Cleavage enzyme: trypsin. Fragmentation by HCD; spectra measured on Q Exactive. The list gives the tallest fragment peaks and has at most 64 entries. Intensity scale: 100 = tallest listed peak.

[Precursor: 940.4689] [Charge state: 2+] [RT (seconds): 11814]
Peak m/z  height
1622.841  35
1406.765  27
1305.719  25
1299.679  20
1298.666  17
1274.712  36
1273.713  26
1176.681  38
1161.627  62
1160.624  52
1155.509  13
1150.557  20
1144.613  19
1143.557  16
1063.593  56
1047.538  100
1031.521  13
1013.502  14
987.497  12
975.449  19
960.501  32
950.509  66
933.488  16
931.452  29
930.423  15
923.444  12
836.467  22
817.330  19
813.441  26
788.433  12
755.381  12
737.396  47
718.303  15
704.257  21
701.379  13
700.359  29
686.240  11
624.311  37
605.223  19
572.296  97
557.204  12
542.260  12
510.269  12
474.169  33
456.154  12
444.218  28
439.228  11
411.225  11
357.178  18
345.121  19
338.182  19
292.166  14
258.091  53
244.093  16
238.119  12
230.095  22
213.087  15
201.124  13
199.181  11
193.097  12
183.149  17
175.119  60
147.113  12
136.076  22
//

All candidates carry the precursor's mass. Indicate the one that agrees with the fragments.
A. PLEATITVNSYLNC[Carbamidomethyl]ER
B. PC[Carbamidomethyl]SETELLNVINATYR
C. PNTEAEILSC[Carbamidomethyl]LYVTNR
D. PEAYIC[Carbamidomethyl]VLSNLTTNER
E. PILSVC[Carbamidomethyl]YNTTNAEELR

(B)
Match counts for b and y ions: 2 for A, 18 for B, 1 for C, 2 for D and 1 for E.

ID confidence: secure, 99%
Fragment assignments: immonium Y = 136.076; y1 = 175.119; a2 = 230.095; b2 = 258.091; y2 = 338.182; b3 = 345.121; y3 = 439.228; b4-H2O = 456.154; b4 = 474.169; y4 = 510.269; b5-H2O = 557.204; y5 = 624.311; b6-H2O = 686.240; b6 = 704.257; y6 = 737.396; y7 = 836.467; b8 = 930.423; parent-H2O²⁺ = 931.452; y8-NH3 = 933.488; y8 = 950.509; y9 = 1063.593; y10 = 1176.681; y11 = 1305.719; y12 = 1406.765; y14 = 1622.841